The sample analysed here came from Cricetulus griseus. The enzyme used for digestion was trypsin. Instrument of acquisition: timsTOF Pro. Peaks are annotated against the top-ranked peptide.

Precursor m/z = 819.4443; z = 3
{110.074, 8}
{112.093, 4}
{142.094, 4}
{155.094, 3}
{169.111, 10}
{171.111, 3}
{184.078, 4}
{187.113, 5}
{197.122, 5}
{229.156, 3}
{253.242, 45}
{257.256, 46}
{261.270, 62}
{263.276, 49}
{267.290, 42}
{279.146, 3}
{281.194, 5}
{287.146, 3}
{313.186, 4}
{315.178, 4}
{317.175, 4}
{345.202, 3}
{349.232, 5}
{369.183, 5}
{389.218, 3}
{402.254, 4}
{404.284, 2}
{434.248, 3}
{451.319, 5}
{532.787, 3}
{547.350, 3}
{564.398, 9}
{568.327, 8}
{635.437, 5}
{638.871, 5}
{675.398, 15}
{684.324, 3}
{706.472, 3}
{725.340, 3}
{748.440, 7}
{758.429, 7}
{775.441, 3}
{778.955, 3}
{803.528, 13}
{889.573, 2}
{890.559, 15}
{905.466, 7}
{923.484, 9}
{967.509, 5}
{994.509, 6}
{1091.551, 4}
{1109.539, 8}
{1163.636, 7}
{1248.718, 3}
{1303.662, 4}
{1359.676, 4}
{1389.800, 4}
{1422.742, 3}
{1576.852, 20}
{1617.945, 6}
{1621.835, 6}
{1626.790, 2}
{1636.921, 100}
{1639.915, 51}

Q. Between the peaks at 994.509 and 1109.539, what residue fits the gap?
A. Spacing 115.030 -> aspartate (D), residue mass 115.027.

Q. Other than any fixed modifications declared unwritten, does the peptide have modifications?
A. Yes, list a TMTpro tag on the N-terminus, oxidation on M5 and a TMTpro tag on K17.

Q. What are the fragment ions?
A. 451.319 (y1) | 564.398 (y2) | 635.437 (y3) | 706.472 (y4) | 803.528 (y5) | 890.559 (y6) | 675.398 (b3) | 923.484 (b5) | 994.509 (b6) | 1109.539 (b7) | 758.429 (b4-18) | 905.466 (b5-18)

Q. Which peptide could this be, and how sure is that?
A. [+304.2071]-ELQTM[+15.9949]ADQETVSPAAIK[+304.2071] (0.99)

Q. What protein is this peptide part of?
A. Pyrroline-5-carboxylate reductase (H671_7g18352, A0A061I186), residues 359 to 375; it is shared, with other genes numbering 1.